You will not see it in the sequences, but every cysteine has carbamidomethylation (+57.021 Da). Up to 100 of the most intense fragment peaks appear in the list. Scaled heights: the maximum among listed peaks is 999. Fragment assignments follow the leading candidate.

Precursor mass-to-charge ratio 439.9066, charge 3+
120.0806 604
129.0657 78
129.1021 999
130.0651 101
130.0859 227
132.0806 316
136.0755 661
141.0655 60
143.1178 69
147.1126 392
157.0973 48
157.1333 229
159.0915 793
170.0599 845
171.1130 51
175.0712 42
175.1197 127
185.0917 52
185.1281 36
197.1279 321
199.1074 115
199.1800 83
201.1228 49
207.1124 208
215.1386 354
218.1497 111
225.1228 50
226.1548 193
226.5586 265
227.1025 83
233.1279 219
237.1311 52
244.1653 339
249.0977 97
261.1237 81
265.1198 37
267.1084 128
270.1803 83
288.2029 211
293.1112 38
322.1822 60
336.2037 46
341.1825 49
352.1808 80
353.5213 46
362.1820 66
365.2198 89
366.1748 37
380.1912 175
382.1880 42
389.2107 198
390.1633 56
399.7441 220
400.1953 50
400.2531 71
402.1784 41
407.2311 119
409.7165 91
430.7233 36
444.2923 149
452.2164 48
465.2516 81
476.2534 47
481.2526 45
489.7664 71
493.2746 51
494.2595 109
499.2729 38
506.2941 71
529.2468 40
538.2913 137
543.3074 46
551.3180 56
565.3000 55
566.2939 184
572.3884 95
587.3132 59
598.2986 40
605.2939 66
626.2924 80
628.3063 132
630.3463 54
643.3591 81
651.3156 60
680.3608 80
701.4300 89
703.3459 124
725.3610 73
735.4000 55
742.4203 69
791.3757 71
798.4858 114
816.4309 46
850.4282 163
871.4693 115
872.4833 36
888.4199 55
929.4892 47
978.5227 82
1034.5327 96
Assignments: 147.1126 is y1+ +K, 218.1497 is y2+ +A, 365.2198 is y3+ +F, 494.2595 is y4+ +E, 735.4000 is y6+ +LQ, 850.4282 is y7+ +D, 978.5227 is y8+ +K, 489.7664 is y8++, 538.2913 is y9++ +P, 129.1021 is y1-H2O+, 130.0859 is y1-NH3+, 201.1228 is y2-NH3+, 476.2534 is y4-H2O+, 605.2939 is y5-NH3+, 481.2526 is y8-NH3++, 225.1228 is b2-H2O+, 565.3000 is b5-H2O+, 215.1386 is a2+, 341.1825 is int(PKD), 120.0806 is imm F
Candidate sequences: {"ELPKDLQEFAK": "99%"}
PTMs: none
Monoisotopic mass: 1316.6976 Da
Precursor mass error: +0.3 ppm
Share of listed intensity explained: 28%
Cleavages seen: 8 of 10
Protein: Succinyl-CoA synthetase, beta subunit (Ferpe_0305, H9UAA3)
Protein's organism: Fervidobacterium pennivorans
Neutral mass: 1316.698 Da
Residues whose order the peaks leave open: E1-L2, L6-Q7
Likely interfering peptide: WPYEVHVYPK/3 at m/z 439.89, with 244.1653 is y2+, 407.2311 is y3+, 506.2941 is y4+, 643.3591 is y5+, 742.4203 is y6+, 871.4693 is y7+, 1034.5327 is y8+

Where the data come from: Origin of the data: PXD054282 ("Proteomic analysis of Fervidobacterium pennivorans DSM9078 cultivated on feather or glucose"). Species of origin: Fervidobacterium pennivorans DSM 9078. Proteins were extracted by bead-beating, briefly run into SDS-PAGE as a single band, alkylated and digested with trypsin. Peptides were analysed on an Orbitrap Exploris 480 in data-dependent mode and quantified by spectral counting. Recorded for this sample: strain: DSM 9078; genome: CP003260. Cleaved with trypsin. Spectra from Orbitrap Exploris 480.